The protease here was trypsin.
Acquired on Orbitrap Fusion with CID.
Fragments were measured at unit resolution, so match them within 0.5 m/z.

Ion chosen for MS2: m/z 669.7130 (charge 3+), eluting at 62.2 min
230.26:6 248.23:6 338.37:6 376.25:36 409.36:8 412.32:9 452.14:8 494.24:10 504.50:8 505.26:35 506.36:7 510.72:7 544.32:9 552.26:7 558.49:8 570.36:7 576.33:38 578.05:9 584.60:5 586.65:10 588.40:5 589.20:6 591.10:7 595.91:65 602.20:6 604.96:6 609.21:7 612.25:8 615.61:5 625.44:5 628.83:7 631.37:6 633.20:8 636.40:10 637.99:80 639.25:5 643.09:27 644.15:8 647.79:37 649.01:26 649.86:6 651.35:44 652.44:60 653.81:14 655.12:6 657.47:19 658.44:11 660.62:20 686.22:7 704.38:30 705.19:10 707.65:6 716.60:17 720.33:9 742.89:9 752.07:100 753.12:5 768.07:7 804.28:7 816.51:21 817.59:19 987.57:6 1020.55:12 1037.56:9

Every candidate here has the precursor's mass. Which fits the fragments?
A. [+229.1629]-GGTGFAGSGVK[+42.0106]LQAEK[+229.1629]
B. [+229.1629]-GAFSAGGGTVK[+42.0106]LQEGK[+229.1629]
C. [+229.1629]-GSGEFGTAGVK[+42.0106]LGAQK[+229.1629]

It's A: [+229.1629]-GGTGFAGSGVK[+42.0106]LQAEK[+229.1629].

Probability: 99%
What each peak is: 376.25 -> y1, 505.26 -> y2, 576.33 -> y3, 704.38 -> y4, 409.36 -> y5^2, 987.57 -> y6, 494.24 -> y6^2, 720.33 -> b6, 1020.55 -> b10, 510.72 -> b10^2, 595.91 -> b11^2, 652.44 -> b12^2, 716.60 -> b13^2, 752.07 -> b14^2, 816.51 -> b15^2, 631.37 -> b5-18, 742.89 -> b14-18^2, 506.36 -> y2 isotope, 705.19 -> y4 isotope